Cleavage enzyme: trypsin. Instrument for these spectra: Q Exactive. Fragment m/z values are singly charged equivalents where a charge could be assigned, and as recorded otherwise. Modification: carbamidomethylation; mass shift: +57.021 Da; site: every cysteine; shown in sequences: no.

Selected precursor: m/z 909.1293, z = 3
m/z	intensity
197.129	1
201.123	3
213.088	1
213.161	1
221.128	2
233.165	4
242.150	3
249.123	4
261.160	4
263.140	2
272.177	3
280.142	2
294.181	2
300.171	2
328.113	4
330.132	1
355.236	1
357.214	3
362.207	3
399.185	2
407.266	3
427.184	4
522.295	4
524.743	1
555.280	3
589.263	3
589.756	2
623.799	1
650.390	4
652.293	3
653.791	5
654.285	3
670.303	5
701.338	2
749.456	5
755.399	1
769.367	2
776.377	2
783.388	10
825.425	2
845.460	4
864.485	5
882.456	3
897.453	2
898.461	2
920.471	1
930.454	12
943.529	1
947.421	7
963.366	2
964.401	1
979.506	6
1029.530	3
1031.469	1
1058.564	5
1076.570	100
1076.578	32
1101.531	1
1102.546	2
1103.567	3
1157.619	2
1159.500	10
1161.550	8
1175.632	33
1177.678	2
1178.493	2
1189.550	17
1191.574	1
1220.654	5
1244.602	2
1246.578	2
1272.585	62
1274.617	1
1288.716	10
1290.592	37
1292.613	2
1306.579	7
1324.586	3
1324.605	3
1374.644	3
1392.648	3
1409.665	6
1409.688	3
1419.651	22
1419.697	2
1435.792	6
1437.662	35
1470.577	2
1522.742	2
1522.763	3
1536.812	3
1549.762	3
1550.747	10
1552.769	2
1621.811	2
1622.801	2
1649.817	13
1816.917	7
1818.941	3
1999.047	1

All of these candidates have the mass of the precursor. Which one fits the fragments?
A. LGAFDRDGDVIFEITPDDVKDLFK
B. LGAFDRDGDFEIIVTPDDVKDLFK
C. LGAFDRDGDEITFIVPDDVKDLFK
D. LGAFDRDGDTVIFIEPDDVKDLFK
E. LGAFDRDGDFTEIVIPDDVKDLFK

C, LGAFDRDGDEITFIVPDDVKDLFK. In terms of matched b and y ions, the counts are 13 for A, 13 for B, 21 for C, 14 for D and 16 for E.

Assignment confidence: 0.99
Annotation: 197.129 is int VP | 213.088 is int PD | 213.161 is int IV | 221.128 is int TF-CO | 233.165 is int FI-CO | 242.150 is b3 | 249.123 is int TF | 261.160 is int FI | 294.181 is y2 | 328.113 is int PDD | 330.132 is int DDV | 357.214 is int KDL | 362.207 is int ITF | 407.266 is y3 | 427.184 is int VPDD | 522.295 is y4 | 555.280 is int PDDVK | 650.390 is y5 | 670.303 is int PDDVKD | 749.456 is y6 | 825.425 is b15++ | 864.485 is y7 | 947.421 is b9 | 979.506 is y8 | 1058.564 is y9-H2O | 1076.570 is y9 | 1102.546 is b20++ | 1157.619 is y10-H2O | 1161.550 is a11 | 1175.632 is y10 | 1189.550 is b11 | 1272.585 is b12-H2O | 1288.716 is y11 | 1290.592 is b12 | 1409.665 is a13 | 1419.651 is b13-H2O | 1435.792 is y12 | 1437.662 is b13 | 1522.763 is a14 | 1536.812 is y13 | 1550.747 is b14 | 1649.817 is b15